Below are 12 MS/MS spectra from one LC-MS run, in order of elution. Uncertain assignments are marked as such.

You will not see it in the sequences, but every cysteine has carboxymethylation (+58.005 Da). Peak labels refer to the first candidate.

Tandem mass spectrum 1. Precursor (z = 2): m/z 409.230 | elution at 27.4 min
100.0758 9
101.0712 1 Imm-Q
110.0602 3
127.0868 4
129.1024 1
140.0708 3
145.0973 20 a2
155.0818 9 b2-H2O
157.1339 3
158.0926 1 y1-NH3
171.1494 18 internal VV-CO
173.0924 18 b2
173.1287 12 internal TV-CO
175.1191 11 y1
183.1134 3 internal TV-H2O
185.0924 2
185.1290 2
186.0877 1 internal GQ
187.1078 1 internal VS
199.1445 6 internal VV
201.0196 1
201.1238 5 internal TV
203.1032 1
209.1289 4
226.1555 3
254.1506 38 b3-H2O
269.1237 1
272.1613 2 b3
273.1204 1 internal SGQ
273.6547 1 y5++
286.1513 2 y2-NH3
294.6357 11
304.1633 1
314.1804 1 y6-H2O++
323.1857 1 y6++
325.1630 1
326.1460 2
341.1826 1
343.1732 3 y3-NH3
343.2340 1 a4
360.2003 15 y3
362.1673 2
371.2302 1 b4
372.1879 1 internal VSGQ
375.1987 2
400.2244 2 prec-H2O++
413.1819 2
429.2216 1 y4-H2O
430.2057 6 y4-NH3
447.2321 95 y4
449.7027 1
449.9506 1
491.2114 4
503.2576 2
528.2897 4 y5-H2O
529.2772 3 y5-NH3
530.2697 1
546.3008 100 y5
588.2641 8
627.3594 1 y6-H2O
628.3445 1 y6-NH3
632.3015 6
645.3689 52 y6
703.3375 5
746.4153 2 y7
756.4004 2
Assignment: ATVVSGQR, 99%
Modified residues: none; Neutral mass: 816.445 Da; Cleavage: one end was not made by the enzyme

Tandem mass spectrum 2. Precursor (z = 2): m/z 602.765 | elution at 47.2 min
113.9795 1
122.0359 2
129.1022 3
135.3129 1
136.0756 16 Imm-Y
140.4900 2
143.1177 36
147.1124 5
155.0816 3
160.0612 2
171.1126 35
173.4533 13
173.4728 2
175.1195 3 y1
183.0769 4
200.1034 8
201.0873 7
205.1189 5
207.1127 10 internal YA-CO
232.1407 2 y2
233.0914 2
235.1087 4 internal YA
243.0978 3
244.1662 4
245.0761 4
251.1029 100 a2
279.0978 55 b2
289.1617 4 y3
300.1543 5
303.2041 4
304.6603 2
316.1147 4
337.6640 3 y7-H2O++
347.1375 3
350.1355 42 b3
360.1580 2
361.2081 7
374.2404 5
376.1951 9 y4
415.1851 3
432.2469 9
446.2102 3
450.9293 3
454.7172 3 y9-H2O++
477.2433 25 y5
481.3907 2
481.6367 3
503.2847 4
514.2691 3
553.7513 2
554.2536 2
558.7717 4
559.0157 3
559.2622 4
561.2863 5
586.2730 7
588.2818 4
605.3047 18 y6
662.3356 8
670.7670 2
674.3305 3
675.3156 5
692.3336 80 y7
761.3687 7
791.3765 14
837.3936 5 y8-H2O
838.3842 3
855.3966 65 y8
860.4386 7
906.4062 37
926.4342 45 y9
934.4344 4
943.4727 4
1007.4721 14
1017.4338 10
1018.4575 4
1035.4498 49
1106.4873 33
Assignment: DYAYSQTSGGR, 99%
Modified residues: none; Neutral mass: 1203.515 Da

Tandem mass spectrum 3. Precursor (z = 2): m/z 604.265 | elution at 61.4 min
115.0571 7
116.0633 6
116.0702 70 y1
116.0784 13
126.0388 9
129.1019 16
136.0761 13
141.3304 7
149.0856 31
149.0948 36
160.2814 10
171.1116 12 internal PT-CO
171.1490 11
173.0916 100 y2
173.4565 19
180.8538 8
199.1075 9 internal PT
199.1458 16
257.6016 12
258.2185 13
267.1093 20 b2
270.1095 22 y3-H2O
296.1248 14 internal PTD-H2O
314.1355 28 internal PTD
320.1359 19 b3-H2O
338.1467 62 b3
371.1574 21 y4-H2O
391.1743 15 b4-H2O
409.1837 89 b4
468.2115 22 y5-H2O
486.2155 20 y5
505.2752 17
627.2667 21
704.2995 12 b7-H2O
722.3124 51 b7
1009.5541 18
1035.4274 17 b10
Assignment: [Formyl]-HTAAPTDPTDGP, 80% / HT[Formyl]AAPTDPTDGP, 10%
The site of the modification is ambiguous.
Neutral mass: 1206.515 Da

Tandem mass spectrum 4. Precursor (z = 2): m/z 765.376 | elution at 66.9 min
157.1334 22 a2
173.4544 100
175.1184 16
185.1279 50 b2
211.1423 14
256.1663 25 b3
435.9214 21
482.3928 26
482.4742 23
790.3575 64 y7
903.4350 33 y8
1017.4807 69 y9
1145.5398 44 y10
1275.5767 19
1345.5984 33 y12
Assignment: IAAEQNLDNDEGLK, 90%
Modified residues: none; Neutral mass: 1528.737 Da; Cleavage: one end was not made by the enzyme

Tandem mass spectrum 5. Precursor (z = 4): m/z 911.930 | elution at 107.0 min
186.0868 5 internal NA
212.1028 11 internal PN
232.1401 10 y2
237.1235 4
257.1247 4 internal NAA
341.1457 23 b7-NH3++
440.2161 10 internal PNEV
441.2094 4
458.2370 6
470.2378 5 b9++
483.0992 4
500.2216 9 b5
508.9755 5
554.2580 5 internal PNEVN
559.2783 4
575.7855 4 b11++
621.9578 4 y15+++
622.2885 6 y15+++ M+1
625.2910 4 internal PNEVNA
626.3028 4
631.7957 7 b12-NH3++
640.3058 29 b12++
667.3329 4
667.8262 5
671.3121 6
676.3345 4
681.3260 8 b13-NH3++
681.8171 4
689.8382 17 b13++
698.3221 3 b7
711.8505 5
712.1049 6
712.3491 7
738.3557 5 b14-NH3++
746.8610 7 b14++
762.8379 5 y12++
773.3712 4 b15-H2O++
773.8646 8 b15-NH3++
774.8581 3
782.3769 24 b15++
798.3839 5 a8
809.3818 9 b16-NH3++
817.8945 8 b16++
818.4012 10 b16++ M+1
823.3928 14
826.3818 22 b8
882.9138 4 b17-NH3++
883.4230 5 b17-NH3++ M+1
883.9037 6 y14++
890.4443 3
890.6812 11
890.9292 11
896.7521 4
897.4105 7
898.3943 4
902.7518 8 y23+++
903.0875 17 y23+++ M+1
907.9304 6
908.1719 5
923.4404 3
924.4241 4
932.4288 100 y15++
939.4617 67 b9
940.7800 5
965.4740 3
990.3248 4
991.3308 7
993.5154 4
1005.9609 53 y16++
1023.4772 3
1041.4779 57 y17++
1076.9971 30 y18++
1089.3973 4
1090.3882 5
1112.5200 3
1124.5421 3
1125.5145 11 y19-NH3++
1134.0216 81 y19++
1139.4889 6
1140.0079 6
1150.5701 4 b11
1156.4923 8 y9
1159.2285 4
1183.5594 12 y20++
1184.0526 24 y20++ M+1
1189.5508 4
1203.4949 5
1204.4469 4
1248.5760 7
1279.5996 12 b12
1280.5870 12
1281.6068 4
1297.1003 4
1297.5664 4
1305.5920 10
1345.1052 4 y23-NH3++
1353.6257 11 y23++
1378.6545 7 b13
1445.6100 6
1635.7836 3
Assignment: GNDGRPTQLPNEVNAAFPLERPDWDYT[Formyl]TTEGR, 15% / GNDGRPTQLPNEVNAAFPLERPDWDYTT[Formyl]TEGR, 10% / GNDGRPTQLPNEVNAAFPLERPDWDYTTT[Formyl]EGR, 10% / none of these, 65%
The site of the modification is ambiguous.
Neutral mass: 3643.691 Da

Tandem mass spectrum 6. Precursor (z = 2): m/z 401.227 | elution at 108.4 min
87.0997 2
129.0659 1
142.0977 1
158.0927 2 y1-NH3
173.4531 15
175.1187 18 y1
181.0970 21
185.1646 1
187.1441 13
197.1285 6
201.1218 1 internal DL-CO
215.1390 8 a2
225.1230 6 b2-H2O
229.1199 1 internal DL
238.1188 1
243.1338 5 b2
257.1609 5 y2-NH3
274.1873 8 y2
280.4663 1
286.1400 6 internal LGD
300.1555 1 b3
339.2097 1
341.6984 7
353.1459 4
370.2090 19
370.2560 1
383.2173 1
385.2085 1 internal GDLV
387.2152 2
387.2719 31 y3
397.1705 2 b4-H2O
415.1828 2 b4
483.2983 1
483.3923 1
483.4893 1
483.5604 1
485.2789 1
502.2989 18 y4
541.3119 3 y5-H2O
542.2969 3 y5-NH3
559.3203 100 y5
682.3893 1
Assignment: [Formyl]-TLGDLVR, 60% / T[Formyl]LGDLVR, 20% / none of these, 20%
The site of the modification is ambiguous.
Neutral mass: 800.439 Da

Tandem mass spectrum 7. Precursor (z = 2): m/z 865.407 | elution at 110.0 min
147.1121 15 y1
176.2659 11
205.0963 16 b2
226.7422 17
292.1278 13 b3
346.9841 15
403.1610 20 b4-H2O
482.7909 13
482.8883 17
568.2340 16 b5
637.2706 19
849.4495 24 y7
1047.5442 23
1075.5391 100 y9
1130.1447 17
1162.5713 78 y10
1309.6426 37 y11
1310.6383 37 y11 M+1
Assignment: FGSEFSPELQAS[Formyl]FQK, 80% / none of these, 20%
Neutral mass: 1728.799 Da

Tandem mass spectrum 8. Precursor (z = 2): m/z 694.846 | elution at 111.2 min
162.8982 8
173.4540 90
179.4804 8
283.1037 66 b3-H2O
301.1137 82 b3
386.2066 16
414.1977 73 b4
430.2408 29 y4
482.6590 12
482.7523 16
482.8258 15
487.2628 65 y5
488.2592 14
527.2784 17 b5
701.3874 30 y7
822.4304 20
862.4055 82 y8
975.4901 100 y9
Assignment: [Formyl]-NTGIICTIGPASR, 85% / none of these, 15%
Modified residues: formylation on the N-terminus; Neutral mass: 1387.677 Da

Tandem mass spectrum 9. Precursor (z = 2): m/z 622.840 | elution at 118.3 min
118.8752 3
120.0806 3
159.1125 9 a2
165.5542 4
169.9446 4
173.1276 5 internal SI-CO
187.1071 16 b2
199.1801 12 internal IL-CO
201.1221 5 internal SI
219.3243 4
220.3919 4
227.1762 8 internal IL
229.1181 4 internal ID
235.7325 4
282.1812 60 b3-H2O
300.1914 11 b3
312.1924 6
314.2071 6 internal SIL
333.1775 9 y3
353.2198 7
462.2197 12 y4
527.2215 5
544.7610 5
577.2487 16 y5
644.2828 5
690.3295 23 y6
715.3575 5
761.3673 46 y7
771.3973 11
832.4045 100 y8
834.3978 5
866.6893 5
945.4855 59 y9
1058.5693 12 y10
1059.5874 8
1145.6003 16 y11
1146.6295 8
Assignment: VSILAAIDEAS[Formyl]K, 90%
Modified residues: formylation on S11; Neutral mass: 1243.665 Da

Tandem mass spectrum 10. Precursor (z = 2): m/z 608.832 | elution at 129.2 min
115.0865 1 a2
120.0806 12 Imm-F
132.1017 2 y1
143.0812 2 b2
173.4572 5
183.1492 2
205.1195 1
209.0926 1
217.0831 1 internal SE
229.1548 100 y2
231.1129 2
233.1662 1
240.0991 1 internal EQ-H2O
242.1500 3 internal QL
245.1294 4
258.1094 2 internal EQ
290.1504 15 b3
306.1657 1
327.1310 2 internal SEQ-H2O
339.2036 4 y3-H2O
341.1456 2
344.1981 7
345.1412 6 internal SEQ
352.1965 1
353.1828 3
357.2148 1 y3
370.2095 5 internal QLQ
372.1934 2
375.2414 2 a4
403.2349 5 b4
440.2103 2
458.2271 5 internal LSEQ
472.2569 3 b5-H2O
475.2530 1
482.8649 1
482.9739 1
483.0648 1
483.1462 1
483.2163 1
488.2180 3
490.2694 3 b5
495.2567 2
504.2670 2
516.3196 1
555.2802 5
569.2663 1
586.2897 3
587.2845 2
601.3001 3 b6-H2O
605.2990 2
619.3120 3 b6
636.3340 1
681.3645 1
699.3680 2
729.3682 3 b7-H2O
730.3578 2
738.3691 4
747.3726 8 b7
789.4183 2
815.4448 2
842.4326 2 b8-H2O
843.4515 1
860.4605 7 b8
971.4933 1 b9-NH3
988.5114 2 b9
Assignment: AAFLSEQLQPL, 99%
Modified residues: none; Neutral mass: 1215.649 Da; Cleavage: one end was not made by the enzyme

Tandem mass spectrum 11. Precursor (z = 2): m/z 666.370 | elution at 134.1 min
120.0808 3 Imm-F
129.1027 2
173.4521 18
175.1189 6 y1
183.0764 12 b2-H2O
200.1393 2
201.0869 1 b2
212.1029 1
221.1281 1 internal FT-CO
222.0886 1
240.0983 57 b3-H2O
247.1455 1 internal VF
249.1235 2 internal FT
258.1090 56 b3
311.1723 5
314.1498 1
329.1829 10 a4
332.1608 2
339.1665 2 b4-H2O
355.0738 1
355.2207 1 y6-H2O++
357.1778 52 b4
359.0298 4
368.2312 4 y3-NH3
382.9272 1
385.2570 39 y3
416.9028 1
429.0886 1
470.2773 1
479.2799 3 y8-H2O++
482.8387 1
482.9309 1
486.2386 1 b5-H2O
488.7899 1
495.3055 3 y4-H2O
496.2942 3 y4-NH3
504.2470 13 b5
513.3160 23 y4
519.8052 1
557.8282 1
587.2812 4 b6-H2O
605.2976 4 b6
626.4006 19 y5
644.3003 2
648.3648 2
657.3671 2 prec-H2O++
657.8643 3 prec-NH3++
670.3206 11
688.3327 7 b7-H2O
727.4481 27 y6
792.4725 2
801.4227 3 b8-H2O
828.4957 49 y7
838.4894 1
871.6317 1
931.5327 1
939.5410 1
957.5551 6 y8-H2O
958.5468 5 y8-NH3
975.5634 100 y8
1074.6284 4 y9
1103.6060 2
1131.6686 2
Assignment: [Formyl]-ATGVFTTLQPLR, 90%
Modified residues: formylation on the N-terminus; Neutral mass: 1330.725 Da

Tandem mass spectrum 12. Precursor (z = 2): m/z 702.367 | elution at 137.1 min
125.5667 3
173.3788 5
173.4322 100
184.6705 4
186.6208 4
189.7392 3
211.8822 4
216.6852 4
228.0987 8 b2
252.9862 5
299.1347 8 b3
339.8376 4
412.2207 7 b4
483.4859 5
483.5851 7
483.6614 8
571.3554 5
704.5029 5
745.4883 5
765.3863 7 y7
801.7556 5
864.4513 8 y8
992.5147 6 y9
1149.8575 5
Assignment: [Formyl]-QAALQVADGFISR, 40% / none of these, 60%
Neutral mass: 1402.719 Da

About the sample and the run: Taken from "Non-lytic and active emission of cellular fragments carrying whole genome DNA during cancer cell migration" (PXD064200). Taxonomy: Mus musculus. The study characterises large non-lytic cellular fragments, termed motile vesicles (MoVes), released by migrating cancer cells, and asks whether they carry genomic DNA and distinct proteins. Vesicle proteins isolated from the conditioned medium of mouse 4T1 breast cancer cells were profiled by LC-MS/MS. Only one run is deposited here, so no comparisons are supported. Enzyme used for proteolysis: trypsin. Instrument for these spectra: Orbitrap Fusion.